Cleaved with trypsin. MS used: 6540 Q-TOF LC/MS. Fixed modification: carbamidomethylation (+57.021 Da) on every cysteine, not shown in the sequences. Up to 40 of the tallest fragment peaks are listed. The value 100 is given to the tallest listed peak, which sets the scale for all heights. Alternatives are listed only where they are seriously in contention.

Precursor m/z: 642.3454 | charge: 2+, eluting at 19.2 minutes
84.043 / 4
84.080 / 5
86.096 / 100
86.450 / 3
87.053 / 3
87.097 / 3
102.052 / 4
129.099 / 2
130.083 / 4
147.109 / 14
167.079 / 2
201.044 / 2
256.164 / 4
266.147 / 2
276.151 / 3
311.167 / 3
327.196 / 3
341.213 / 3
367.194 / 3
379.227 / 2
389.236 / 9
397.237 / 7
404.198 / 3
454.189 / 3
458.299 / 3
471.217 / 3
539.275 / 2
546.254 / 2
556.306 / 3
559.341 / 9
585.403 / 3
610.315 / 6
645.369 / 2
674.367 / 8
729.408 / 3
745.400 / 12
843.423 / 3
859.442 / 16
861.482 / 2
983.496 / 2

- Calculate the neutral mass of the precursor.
  (m/z − 1.00728) × 2 = 1282.676 Da.

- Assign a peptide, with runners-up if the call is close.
  * (pyro)-QSLINADGIIEK | probable

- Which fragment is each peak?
    84.04 a1
  84.08 imm K-17
  86.10 imm L/I
  87.05 imm N
  87.10 imm L/I iso1
  102.05 imm E
  129.10 y1-18
  130.08 y1-17
  147.11 y1
  276.15 y2
  341.21 int. LIN
  389.24 y3
  539.28 b5
  559.34 y5
  610.32 b6
  674.37 y6
  745.40 y7
  859.44 y8

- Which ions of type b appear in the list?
  b5 and b6.